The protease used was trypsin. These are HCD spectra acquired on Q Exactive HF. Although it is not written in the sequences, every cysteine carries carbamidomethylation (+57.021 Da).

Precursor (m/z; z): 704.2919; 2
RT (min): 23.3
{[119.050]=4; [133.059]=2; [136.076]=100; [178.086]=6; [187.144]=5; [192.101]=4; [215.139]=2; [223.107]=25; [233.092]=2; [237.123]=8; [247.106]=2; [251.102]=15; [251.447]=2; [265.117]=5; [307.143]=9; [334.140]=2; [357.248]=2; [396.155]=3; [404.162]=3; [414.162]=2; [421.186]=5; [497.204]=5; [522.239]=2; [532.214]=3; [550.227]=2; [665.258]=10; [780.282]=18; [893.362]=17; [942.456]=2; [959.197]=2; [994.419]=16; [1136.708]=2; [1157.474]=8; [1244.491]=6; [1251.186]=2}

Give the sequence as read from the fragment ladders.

Since the precursor at m/z 704.2919 has charge 2+, its neutral mass is 1406.569 Da.

y ladder, starting at 19.018 for water plus a proton, read from the C-terminus:
y2 307.143: +288.125 = possibly C(+57.02) + K
y3 421.186: +114.043 = N
y4 550.227: +129.041 = E
y5 665.258: +115.031 = D
y6 780.282: +115.024 = D
y7 893.362: +113.080 = L/I
y8 994.419: +101.057 = T
y9 1157.474: +163.055 = Y
What remains between the final y ion and the whole peptide (MH+)? 250.10 = possibly S + Y

b series from the N-terminal end, starting value H+ (1.007):
b2 251.102: +250.095 = possibly S + Y
b3 414.162: +163.060 = Y

Result: [250.095]YTLDDEN[288.125], incomplete where a mass is shown. L = Leu or Ile.

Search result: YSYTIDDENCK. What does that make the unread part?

YS weighs 250.095, for the gap of 250.095.
C[+57.0215]K weighs 288.126, for the gap of 288.125.
Total: 1406.566 Da calculated, 1406.569 Da from the precursor.

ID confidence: almost certain
Annotated peaks: 136.076 -> immonium Y; 187.144 -> int. TI-CO; 215.139 -> int. TI; 223.107 -> a2; 233.092 -> b2-H2O; 237.123 -> int. YT-CO; 247.106 -> int. YT-H2O; 251.102 -> b2; 265.117 -> int. YT; 307.143 -> y2; 396.155 -> b3-H2O; 404.162 -> y3-NH3; 414.162 -> b3; 421.186 -> y3; 497.204 -> b4-H2O; 532.214 -> y4-H2O; 550.227 -> y4; 665.258 -> y5; 780.282 -> y6; 893.362 -> y7; 994.419 -> y8; 1157.474 -> y9